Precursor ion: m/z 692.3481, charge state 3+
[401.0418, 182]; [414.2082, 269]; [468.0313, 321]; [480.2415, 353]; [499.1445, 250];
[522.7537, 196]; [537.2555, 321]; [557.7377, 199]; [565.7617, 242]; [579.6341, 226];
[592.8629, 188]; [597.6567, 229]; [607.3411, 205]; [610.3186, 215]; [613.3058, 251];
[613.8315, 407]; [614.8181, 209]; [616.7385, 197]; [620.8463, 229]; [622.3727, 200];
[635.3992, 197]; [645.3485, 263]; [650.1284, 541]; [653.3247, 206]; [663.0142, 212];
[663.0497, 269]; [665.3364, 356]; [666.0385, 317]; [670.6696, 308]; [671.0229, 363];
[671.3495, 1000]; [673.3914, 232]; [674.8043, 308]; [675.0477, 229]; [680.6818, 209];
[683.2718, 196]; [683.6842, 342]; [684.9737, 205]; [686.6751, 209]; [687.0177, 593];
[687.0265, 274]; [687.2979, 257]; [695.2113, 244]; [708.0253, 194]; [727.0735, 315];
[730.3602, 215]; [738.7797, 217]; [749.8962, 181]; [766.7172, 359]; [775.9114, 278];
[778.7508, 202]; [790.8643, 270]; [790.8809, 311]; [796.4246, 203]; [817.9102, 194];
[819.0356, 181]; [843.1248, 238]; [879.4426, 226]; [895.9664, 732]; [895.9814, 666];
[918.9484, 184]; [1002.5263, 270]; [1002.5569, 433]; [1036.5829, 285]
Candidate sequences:
1. M[Oxidation]HHQSVLHSGYFHPLLR	probable, 90%
Mods: oxidation on M1; Calculated monoisotopic mass: 2074.0319 Da; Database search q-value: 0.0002; From protein: Delta-aminolevulinic acid dehydratase (Alad, P10518); Protein positions: 1-17; Taxon: Mus musculus; Observed mass: 2074.022 Da; Residues the ladder does not order: M1-H2, H3-L7, H8-S9, Y11-F12, H13-R17
Peak annotations:
y15^2	895.9814
y8	1002.5569
y10^2	613.8315
precursor-CH4SO^3	671.0229
b9^2	537.2555
b10^2	565.7617
y15^3	597.6567
precursor-NH3^3	686.6751
y5	635.3992

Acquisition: Sample species: Mus musculus. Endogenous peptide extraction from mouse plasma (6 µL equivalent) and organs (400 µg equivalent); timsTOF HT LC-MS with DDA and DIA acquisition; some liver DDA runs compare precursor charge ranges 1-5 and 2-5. Experimental condition: material: liver; extract: endogenous peptide extract. These are peptides measured without any protease digest. The peptides were measured on timsTOF HT.